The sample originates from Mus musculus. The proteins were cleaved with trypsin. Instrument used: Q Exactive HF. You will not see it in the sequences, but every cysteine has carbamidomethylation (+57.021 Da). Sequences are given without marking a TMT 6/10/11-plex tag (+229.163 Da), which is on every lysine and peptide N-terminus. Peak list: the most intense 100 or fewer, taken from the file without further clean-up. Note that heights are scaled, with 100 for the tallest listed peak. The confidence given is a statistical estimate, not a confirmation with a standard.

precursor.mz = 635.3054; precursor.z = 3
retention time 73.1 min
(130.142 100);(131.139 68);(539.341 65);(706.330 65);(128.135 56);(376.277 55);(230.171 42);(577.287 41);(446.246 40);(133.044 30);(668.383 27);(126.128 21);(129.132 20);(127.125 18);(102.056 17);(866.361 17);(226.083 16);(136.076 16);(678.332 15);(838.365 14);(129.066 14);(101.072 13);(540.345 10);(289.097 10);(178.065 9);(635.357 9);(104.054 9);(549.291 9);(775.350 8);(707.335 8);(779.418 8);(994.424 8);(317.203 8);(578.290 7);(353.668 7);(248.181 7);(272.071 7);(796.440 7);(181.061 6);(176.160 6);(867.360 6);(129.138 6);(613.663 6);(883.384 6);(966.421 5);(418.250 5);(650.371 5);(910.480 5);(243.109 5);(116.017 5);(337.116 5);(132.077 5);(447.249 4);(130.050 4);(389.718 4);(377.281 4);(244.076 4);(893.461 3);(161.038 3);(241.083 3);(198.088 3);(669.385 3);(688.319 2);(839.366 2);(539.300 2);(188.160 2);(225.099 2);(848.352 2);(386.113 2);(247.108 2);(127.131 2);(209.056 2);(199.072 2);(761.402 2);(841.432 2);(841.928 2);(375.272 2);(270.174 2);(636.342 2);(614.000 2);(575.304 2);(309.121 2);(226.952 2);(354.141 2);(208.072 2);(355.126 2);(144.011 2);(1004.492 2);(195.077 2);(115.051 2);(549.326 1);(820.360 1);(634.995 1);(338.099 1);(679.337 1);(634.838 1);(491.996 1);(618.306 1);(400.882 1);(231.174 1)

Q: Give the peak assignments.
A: 376.277 [y1]; 539.341 [y2]; 270.174 [y2++]; 668.383 [y3]; 796.440 [y4]; 910.480 [y5]; 317.203 [b1]; 446.246 [b2]; 577.287 [b3]; 706.330 [b4]; 866.361 [b5]; 994.424 [b6]; 650.371 [y3-H2O]; 779.418 [y4-NH3]; 389.718 [y4-H2O++]; 893.461 [y5-NH3]; 688.319 [b4-H2O]; 848.352 [b5-H2O]; 418.250 [a2]; 549.291 [a3]; 678.332 [a4]; 838.365 [a5]; 966.421 [a6]; 243.109 [int. QN]; 289.097 [int. CQ]; 101.072 [Imm-Q]; 102.056 [Imm-E]; 104.054 [Imm-M]; 133.044 [Imm-C(cam)]; 136.076 [Imm-Y]; 230.171 [tag ion]; 126.128 [reporter ion]; 127.125 [reporter ion]; 127.131 [reporter ion]; 128.135 [reporter ion]; 129.132 [reporter ion]; 129.138 [reporter ion]; 130.142 [reporter ion]; 131.139 [reporter ion]; 231.174 [tag ion 13C]; 377.281 [y1 13C]; 447.249 [b2 13C]; 540.345 [y2 13C]; 578.290 [b3 13C]; 669.385 [y3 13C]; 679.337 [a4 13C]; 707.335 [b4 13C]; 839.366 [a5 13C]; 867.360 [b5 13C]

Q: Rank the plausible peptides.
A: SEMECQNQEYK, probability 99%